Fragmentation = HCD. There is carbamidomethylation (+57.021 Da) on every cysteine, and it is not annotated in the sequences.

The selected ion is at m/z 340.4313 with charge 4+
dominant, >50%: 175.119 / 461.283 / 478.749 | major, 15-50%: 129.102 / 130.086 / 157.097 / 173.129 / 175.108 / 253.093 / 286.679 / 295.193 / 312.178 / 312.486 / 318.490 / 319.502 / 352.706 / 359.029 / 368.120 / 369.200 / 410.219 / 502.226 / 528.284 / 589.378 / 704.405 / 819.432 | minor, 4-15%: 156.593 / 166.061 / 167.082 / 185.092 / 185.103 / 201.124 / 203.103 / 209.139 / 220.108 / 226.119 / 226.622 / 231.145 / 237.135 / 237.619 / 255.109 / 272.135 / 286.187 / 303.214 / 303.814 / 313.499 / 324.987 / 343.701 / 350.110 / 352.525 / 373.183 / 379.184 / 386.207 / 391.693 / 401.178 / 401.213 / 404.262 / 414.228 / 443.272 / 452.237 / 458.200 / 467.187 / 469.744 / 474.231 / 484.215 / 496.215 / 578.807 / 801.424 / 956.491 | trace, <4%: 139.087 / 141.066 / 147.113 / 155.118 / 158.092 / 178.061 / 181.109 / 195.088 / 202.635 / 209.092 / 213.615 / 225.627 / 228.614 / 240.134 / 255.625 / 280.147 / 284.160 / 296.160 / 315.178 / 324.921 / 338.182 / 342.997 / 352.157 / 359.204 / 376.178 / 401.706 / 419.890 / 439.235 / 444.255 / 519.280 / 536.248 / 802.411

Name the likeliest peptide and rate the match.
TTTVHDDKGTKR
Reliability: 0.99

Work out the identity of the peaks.
  478.749 y8^2
  461.283 y4
  175.119 y1
  173.129 int TV-CO
  819.432 y7
  253.093 int HD
  295.193 y5^2
  319.502 y8^3
  175.108 a2
  528.284 y9^2
  589.378 y5
  410.219 y7^2
  352.706 y6^2
  368.120 int HDD
  704.405 y6
  286.679 y5-NH3^2
  185.092 b2-H2O
  469.744 y8-H2O^2
  203.103 b2
  237.135 int VH
  404.262 y3
  231.145 y4^2
  386.207 y10^3
  303.214 y2
  352.525 y9^3
  443.272 y4-H2O
  578.807 y10^2
  401.213 y7-H2O^2
  496.215 int HDDK
  467.187 int VHDD
  343.701 y6-H2O^2
  286.187 y2-NH3
  801.424 y7-H2O
  201.124 int TV
  956.491 y8
  209.139 int VH-CO
  419.890 y11^3
  338.182 int TVH
  158.092 y1-NH3
  444.255 y4-NH3
  802.411 y7-NH3
  519.280 y9-H2O^2
  202.635 y3^2
  401.706 y7-NH3^2

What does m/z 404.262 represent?
m/z 404.262 is assigned as y3, that is, the last 3 residues (TKR), charge 1+.